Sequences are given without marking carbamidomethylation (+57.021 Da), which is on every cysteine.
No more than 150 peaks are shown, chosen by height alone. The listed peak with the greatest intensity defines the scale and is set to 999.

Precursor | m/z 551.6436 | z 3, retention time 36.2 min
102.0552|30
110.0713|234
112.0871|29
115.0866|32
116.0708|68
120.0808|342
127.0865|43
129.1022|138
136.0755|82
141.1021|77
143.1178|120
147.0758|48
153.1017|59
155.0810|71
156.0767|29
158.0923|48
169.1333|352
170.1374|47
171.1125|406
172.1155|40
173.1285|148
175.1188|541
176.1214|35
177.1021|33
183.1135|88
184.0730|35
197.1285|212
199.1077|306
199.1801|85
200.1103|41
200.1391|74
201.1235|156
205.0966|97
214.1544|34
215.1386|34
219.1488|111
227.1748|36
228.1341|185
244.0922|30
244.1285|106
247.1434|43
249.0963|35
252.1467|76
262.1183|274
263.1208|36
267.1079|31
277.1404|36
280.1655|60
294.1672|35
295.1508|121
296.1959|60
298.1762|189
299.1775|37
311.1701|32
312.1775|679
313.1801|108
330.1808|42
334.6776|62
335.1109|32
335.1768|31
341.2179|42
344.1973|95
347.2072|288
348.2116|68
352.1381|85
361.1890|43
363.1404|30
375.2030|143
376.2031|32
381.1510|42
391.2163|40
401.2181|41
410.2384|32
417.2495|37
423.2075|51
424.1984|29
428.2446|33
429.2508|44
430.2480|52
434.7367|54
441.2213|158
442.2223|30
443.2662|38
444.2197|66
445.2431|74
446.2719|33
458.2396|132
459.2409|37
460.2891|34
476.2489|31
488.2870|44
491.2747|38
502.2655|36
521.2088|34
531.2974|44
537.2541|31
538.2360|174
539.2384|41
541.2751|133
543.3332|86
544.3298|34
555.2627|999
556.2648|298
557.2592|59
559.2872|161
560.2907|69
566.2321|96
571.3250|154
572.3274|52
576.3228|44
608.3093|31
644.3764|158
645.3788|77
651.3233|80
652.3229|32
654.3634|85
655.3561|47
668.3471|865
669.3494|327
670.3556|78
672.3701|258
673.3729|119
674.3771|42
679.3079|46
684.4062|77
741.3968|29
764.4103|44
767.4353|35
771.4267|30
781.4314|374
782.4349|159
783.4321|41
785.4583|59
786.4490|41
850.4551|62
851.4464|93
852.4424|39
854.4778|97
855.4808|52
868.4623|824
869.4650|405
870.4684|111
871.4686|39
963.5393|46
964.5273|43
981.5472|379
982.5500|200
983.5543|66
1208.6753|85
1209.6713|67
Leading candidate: TPVFGGILSLINEHR, probability 0.98
Modified residues: none
Chemical formula: C75H121N21O21
Monoisotopic mass: 1651.9046 Da
Precursor mass error: +2.6 ppm
Intensity explained: 83%
Backbone bonds with an ion: 13 of 14
Source protein: Tripeptidyl-peptidase 1 (TPP1, O14773)
Protein positions: 478-492
Species: Homo sapiens
Residues the ladder does not order: T1-P2
Peak assignments:
* 175.1188 = y1
* 312.1775 = y2
* 441.2213 = y3
* 555.2627 = y4
* 668.3471 = y5
* 334.6776 = y5^2
* 781.4314 = y6
* 391.2163 = y6^2
* 868.4623 = y7
* 434.7367 = y7^2
* 981.5472 = y8
* 491.2747 = y8^2
* 1208.6753 = y11
* 199.1077 = b2
* 298.1762 = b3
* 445.2431 = b4
* 502.2655 = b5
* 559.2872 = b6
* 672.3701 = b7
* 785.4583 = b8
* 158.0923 = y1-NH3
* 294.1672 = y2-H2O
* 295.1508 = y2-NH3
* 423.2075 = y3-H2O
* 424.1984 = y3-NH3
* 537.2541 = y4-H2O
* 538.2360 = y4-NH3
* 651.3233 = y5-NH3
* 764.4103 = y6-NH3
* 850.4551 = y7-H2O
* 963.5393 = y8-H2O
* 964.5273 = y8-NH3
* 280.1655 = b3-H2O
* 541.2751 = b6-H2O
* 654.3634 = b7-H2O
* 854.4778 = b9-H2O
* 171.1125 = a2
* 417.2495 = a4
* 644.3764 = a7
* 169.1333 = int PV-CO
* 173.1285 = int LS-CO
* 177.1021 = int FG-CO
* 183.1135 = int LS-H2O
* 197.1285 = int PV
* 199.1801 = int IL-CO
* 200.1391 = int IN-CO
* 201.1235 = int LS
* 205.0966 = int FG
* 219.1488 = int VF-CO
* 227.1748 = int IL
* 228.1341 = int IN
* 244.0922 = int NE
* 247.1434 = int VF
* 249.0963 = int EH-H2O
* 262.1183 = int FGG
* 267.1079 = int EH
* 341.2179 = int LIN
* 344.1973 = int PVF
* 361.1890 = int VFGG
* 363.1404 = int NEH-H2O
* 375.2030 = int FGGI
* 381.1510 = int NEH
* 401.2181 = int PVFG
* 458.2396 = int PVFGG
* 571.3250 = int PVFGGI
* 102.0552 = imm. E
* 110.0713 = imm. H
* 112.0871 = imm. R-NH3
* 120.0808 = imm. F
* 170.1374 = int PV-CO M+1
* 172.1155 = a2 M+1
* 176.1214 = y1 M+1
* 200.1103 = b2 M+1
* 263.1208 = int FGG M+1
* 299.1775 = b3 M+1
* 313.1801 = y2 M+1
* 335.1768 = y5^2 M+1
* 376.2031 = int FGGI M+1
* 442.2223 = y3 M+1
* 459.2409 = int PVFGG M+1
* 539.2384 = y4-NH3 M+1
* 556.2648 = y4 M+1
* 560.2907 = b6 M+1
* 572.3274 = int PVFGGI M+1
* 645.3788 = a7 M+1
* 652.3229 = y5-NH3 M+1
* 669.3494 = y5 M+1
* 670.3556 = y5 M+2
* 673.3729 = b7 M+1
* 674.3771 = b7 M+2
* 782.4349 = y6 M+1
* 783.4321 = y6 M+2
* 855.4808 = b9-H2O M+1
* 869.4650 = y7 M+1
* 870.4684 = y7 M+2
* 871.4686 = y7 M+3
* 982.5500 = y8 M+1
* 983.5543 = y8 M+2
* 1209.6713 = y11 M+1

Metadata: The sample analysed here came from Homo sapiens. Sample conditions: strain: EBV-transformed B-lymphoblastoid cell line; material: cells; medium: RPMI with 10% fetal calf serum; extract: HLA-DQ bound peptides, anti-DQ affinity purification and acid elution; method: nano-LC C18, Q Exactive data-dependent acquisition, positive mode. Fragmentation was done with HCD.